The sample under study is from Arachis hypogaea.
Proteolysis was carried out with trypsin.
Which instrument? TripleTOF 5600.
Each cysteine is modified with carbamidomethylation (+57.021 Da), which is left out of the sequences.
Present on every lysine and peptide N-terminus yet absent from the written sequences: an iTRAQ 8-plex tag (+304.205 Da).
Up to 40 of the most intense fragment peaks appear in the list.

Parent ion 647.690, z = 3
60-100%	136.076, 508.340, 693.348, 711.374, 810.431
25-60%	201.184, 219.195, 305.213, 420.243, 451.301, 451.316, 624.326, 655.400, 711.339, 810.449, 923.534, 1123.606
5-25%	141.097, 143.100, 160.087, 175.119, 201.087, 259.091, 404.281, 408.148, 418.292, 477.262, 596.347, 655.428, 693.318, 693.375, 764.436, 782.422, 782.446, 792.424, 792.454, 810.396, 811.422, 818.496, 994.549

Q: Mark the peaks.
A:
y1: 451.316
y2: 508.340
y3: 655.400
b1: 420.243
b2: 477.262
b3: 624.326
b4: 711.374
b5: 810.431
b7: 994.549
b8: 1123.606
b4-18: 693.348
b5-18: 792.424
internal AE: 201.087
imm Y: 136.076
tag ion: 305.213

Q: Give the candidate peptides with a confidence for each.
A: {"DGFSVIAEYFGK": 0.99}

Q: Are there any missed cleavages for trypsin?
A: Count: 0.

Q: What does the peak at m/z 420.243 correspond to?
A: The ion at m/z 420.243 is b1, corresponding to the first residue (D), charge 1+.

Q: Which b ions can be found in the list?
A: b1, b2, b3, b4, b5, b7 and b8.